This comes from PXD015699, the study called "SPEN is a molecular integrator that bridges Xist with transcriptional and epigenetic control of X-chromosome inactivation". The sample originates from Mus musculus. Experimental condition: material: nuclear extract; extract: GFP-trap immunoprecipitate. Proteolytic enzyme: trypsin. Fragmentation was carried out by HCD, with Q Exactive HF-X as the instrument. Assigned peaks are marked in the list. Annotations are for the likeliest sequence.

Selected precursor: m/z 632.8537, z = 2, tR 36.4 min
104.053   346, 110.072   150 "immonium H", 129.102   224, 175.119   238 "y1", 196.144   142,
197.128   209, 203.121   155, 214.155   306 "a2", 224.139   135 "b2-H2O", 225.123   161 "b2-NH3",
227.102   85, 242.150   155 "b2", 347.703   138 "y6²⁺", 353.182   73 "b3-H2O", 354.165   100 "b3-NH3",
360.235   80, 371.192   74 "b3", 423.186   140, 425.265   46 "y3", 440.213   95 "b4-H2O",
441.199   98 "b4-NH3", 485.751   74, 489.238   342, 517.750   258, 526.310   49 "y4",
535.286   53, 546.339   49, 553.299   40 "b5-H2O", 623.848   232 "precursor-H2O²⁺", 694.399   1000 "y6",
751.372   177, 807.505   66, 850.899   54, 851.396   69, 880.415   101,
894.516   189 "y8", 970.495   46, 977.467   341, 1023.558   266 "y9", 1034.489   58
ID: QLESLPATHIR
How sure: confident, 99%
Formula: C55H93N17O17
Theoretical neutral mass: 1263.6935 Da
Error: -0.5 ppm
Matched intensity: 54%
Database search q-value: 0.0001
Taxon: Mus musculus